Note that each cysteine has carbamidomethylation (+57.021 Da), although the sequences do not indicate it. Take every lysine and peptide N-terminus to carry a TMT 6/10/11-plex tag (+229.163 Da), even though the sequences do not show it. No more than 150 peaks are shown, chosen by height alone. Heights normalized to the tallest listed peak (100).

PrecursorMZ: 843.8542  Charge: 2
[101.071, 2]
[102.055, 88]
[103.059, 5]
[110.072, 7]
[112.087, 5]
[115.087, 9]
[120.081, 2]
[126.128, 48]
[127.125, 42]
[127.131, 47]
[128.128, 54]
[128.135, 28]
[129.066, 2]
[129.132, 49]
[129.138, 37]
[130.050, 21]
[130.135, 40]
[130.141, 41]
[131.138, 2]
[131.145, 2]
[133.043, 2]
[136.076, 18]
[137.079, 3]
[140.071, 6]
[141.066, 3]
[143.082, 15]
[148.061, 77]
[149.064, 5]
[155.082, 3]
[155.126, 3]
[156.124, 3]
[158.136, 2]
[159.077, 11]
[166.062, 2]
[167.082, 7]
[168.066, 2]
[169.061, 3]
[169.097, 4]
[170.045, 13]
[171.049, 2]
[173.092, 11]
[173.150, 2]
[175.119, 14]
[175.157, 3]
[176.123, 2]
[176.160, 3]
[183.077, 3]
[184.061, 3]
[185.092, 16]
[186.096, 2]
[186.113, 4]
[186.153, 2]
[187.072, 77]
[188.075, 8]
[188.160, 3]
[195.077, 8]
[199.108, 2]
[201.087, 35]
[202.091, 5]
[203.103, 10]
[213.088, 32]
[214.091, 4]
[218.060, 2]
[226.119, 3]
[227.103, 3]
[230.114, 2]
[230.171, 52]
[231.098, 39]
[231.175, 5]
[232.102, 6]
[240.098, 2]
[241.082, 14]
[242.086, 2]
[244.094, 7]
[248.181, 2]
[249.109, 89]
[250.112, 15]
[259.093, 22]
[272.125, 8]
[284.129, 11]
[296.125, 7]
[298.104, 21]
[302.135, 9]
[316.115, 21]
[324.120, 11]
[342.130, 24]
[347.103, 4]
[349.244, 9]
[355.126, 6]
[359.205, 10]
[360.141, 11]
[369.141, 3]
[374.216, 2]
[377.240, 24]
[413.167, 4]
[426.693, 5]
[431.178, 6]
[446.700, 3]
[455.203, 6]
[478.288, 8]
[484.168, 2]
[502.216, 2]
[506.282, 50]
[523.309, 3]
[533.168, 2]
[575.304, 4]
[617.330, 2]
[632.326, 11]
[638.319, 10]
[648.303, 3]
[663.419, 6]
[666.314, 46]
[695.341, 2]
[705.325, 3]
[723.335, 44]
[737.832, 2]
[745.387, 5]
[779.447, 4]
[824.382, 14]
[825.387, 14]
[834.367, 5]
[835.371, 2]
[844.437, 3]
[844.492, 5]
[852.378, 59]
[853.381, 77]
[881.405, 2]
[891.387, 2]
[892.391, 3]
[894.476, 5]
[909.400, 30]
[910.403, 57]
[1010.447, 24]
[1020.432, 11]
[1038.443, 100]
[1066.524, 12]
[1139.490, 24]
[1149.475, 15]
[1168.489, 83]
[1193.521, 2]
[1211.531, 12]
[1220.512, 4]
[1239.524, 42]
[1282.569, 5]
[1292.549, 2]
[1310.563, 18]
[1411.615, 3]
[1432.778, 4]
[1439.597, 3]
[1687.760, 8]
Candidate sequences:
1. FECGEGEEAAETE, probability 99%
Calculated monoisotopic mass: 1685.6930 Da
Error: +0.5 ppm
Share of listed intensity explained: 60%
Bonds covered: 9 of 12
Protein match: Elongation factor Ts, mitochondrial (TSFM, P43897)
Fragment annotation:
148.06  y1
249.11  y2
377.24  b1
506.28  b2
666.31  b3
723.34  b4
852.38  b5
909.40  b6
1038.44  b7
130.05  y1-H2O
231.10  y2-H2O
360.14  y3-H2O
431.18  y4-H2O
502.22  y5-H2O
648.30  b3-H2O
705.33  b4-H2O
834.37  b5-H2O
891.39  b6-H2O
1020.43  b7-H2O
1149.48  b8-H2O
1220.51  b9-H2O
349.24  a1
478.29  a2
638.32  a3
695.34  a4
824.38  a5
881.41  a6
1010.45  a7
244.09  internal GEG
272.13  internal EAA
298.10  internal EGE-H2O
302.14  internal AET
316.12  internal EGE
347.10  internal ECG
102.06  Imm-E
120.08  Imm-F
133.04  Imm-C(cam)
230.17  tag ion
126.13  reporter ion
127.13  reporter ion
127.13  reporter ion
128.13  reporter ion
128.14  reporter ion
129.13  reporter ion
129.14  reporter ion
130.14  reporter ion
130.14  reporter ion
131.14  reporter ion
131.15  reporter ion
103.06  Imm-E M+1
149.06  y1 M+1
231.18  tag ion M+1
232.10  y2-H2O M+1
250.11  y2 M+1
825.39  a5 M+1
835.37  b5-H2O M+1

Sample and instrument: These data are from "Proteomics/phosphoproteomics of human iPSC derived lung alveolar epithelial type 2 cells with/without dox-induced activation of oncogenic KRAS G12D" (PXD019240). This sample is of Homo sapiens origin. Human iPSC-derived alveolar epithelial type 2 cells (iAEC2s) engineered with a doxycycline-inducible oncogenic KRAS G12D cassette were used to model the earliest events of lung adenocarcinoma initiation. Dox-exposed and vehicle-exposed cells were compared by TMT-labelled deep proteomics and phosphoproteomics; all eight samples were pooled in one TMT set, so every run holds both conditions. Recorded for this sample: strain: iPSC line with NKX2-1 GFP and SFTPC tdTomato reporters; material: iPSC-derived alveolar epithelial type 2 cells; genotype: doxycycline-inducible KRAS G12D in AAVS1; extract: whole proteome; tmt mix: doxycycline vs vehicle. Protease for the digest: trypsin. Spectra from Q Exactive HF-X. Where isotope peaks gave a fragment's charge, it was converted to its singly charged m/z.